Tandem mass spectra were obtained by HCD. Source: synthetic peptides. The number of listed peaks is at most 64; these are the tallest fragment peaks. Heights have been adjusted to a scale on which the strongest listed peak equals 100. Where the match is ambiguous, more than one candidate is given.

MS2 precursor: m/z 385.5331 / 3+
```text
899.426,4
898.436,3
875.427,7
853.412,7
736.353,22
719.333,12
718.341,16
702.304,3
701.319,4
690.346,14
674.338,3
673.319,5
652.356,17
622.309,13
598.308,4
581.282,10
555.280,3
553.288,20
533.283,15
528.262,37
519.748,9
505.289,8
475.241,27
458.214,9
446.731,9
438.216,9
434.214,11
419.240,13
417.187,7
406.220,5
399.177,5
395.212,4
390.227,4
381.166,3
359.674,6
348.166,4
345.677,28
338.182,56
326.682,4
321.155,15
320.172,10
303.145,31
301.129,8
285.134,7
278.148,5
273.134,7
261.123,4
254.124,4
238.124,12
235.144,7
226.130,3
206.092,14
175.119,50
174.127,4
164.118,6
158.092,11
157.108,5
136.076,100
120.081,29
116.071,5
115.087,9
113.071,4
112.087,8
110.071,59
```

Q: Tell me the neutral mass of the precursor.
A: Neutral mass: 1153.577 Da; formula: (m/z − 1.00728) × 3.

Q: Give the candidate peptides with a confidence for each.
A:
1. VYRNFHYR | 99%

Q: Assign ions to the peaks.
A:
  136.076 imm Y
  110.071 imm H
  338.182 y2
  175.119 y1
  528.262 y7++
  303.145 y4-NH3++
  120.081 imm F
  475.241 y3
  736.353 y5
  533.283 b4
  321.155 y2-NH3
  622.309 y4
  419.240 b3
  238.124 y3++
  719.333 y5-NH3
  158.092 y1-NH3
  434.214 YRN internal
  581.282 YRNF internal
  320.172 y2-H2O
  446.731 y6++
  519.748 y7-NH3++
  458.214 y3-NH3
  438.216 y6-NH3++
  301.129 HY internal
  112.087 imm R-NH3
  505.289 a4
  235.144 a2
  273.134 HY-CO internal
  285.134 FH internal
  875.427 y6-NH3
  399.177 NFH internal
  157.108 y1-H2O
  555.280 RNFH internal

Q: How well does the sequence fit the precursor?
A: Theory gives m/z 385.5333; the error is then -0.6 ppm.